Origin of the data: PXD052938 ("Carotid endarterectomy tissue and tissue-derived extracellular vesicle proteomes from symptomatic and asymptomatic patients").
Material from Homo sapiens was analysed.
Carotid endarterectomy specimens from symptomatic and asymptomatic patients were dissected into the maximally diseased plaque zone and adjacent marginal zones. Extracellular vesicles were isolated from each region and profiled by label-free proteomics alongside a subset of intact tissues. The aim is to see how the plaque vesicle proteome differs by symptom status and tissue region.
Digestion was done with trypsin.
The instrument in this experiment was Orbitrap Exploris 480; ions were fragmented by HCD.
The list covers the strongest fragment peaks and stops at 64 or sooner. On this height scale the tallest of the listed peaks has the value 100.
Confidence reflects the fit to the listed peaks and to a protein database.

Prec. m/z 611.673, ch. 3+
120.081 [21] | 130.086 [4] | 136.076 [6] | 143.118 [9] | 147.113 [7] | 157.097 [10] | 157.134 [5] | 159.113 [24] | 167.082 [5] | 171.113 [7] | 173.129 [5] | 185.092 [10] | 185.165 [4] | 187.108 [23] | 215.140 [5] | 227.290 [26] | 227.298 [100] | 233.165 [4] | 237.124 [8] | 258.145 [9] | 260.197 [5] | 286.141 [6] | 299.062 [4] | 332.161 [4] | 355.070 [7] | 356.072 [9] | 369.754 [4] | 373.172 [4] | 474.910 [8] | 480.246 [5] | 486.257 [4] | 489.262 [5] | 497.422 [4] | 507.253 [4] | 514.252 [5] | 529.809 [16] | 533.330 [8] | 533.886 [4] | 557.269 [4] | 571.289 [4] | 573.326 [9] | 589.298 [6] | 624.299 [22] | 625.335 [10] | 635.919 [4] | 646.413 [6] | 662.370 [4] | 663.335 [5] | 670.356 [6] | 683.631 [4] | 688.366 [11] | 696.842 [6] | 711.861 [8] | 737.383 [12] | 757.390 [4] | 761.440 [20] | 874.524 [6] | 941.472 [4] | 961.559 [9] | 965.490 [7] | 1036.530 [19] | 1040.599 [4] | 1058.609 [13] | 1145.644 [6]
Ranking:
* SPFSVAVSPSLDLSK[Carboxymethyl]IK	0.75
* another sequence or form	0.25
Peak identities:
120.081 [21] F immonium | 130.086 [4] y1-NH3 | 136.076 [6] none | 143.118 [9] none | 147.113 [7] y1 | 157.097 [10] a2 | 157.134 [5] none | 159.113 [24] none | 167.082 [5] b2-H2O | 171.113 [7] none | 173.129 [5] none | 185.092 [10] b2 | 185.165 [4] none | 187.108 [23] none | 215.140 [5] y3-NH3(2+) | 227.290 [26] none | 227.298 [100] none | 233.165 [4] none | 237.124 [8] none | 258.145 [9] internal SVA | 260.197 [5] y2 | 286.141 [6] none | 299.062 [4] none | 332.161 [4] b3 | 355.070 [7] none | 356.072 [9] none | 369.754 [4] none | 373.172 [4] none | 474.910 [8] none | 480.246 [5] none | 486.257 [4] none | 489.262 [5] none | 497.422 [4] none | 507.253 [4] none | 514.252 [5] none | 529.809 [16] y9(2+) | 533.330 [8] y4 | 533.886 [4] none | 557.269 [4] none | 571.289 [4] b6-H2O | 573.326 [9] y10(2+) | 589.298 [6] b6 | 624.299 [22] none | 625.335 [10] none | 635.919 [4] none | 646.413 [6] y5 | 662.370 [4] none | 663.335 [5] none | 670.356 [6] b7-H2O | 683.631 [4] none | 688.366 [11] b7 | 696.842 [6] none | 711.861 [8] none | 737.383 [12] none | 757.390 [4] b8-H2O | 761.440 [20] y6 | 874.524 [6] y7 | 941.472 [4] b10-H2O | 961.559 [9] y8 | 965.490 [7] none | 1036.530 [19] none | 1040.599 [4] y9-H2O | 1058.609 [13] y9 | 1145.644 [6] y10